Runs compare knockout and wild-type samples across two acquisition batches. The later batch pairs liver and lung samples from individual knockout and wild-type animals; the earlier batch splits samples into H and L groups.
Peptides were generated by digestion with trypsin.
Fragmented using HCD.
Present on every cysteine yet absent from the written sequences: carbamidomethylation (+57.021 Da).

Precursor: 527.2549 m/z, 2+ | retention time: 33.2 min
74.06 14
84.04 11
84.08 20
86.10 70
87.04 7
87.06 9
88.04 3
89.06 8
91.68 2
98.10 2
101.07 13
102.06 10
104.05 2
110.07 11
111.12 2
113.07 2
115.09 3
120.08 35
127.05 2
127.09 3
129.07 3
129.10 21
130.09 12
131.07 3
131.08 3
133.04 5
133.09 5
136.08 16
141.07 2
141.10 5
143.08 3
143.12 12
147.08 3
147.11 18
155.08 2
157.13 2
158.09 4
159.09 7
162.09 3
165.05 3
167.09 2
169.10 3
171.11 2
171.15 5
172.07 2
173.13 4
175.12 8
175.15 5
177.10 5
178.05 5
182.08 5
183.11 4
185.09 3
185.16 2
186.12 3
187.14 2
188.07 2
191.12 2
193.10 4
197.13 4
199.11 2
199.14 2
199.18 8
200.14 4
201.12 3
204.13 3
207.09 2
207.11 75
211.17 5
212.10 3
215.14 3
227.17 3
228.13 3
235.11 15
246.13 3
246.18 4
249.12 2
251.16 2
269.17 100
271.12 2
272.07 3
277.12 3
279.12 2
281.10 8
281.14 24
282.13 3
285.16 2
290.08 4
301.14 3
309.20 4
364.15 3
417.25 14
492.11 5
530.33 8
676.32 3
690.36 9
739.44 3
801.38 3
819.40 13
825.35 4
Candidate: SFECIGNVK (good)
Modified residues: only the fixed ones
Elemental formula: C45H72N12O15S
Error: -0.8 ppm
Cleavages seen: 6 of 8
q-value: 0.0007
Neutral mass: 1052.495 Da
Specificity: one end was not made by the enzyme
Fragment ions:
147.11: y1 +K
246.18: y2 +V
417.25: y4 +GN
530.33: y5 +I
690.36: y6 +C
819.40: y7 +E
235.11: b2 +SF
364.15: b3 +E
129.10: y1-H2O
130.09: y1-NH3
207.11: a2
285.16: internal IGN
84.04: immonium E-H2O
84.08: immonium K-NH3
86.10: immonium L/I
87.06: immonium N
102.06: immonium E
120.08: immonium F
133.04: immonium C(cam)